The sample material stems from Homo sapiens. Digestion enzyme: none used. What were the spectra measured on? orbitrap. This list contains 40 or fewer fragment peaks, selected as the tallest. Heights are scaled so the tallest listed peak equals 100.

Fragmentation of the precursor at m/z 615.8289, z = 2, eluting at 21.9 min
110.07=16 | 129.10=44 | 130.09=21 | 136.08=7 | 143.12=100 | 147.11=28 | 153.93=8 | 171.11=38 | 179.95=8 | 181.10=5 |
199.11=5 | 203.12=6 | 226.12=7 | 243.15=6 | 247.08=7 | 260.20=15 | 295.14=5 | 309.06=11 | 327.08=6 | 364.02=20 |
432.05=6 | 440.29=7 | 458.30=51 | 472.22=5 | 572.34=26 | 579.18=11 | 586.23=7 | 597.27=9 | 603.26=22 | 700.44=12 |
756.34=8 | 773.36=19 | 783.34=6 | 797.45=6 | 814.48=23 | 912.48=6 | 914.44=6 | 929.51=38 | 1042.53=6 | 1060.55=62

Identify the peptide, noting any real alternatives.
AVMDNKNPTIK (very strong)

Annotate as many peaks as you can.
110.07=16 [?] | 129.10=44 [y1-H2O] | 130.09=21 [y1-NH3] | 136.08=7 [?] | 143.12=100 [a2] | 147.11=28 [y1] | 153.93=8 [?] | 171.11=38 [b2] | 179.95=8 [?] | 181.10=5 [PT-H2O internal] |
199.11=5 [PT internal] | 203.12=6 [?] | 226.12=7 [?] | 243.15=6 [NK internal] | 247.08=7 [MD internal] | 260.20=15 [y2] | 295.14=5 [?] | 309.06=11 [?] | 327.08=6 [?] | 364.02=20 [?] |
432.05=6 [?] | 440.29=7 [y4-H2O] | 458.30=51 [y4] | 472.22=5 [DNKN internal] | 572.34=26 [y5] | 579.18=11 [?] | 586.23=7 [?] | 597.27=9 [?] | 603.26=22 [?] | 700.44=12 [y6] |
756.34=8 [b7-NH3] | 773.36=19 [b7] | 783.34=6 [?] | 797.45=6 [y7-NH3] | 814.48=23 [y7] | 912.48=6 [y8-NH3] | 914.44=6 [?] | 929.51=38 [y8] | 1042.53=6 [y9-H2O] | 1060.55=62 [y9]

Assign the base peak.
The signal at m/z 143.12 corresponds to a2, namely the first 2 residues (AV), charge 1+, minus CO.

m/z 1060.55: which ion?
At m/z 1060.55: y9, corresponding to the last 9 residues (MDNKNPTIK), charge 1+.

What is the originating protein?
Cytoskeleton-associated protein 5 (CKAP5, Q14008), residues 403 to 413.

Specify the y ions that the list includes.
y1, y2, y4, y5, y6, y7, y8 and y9.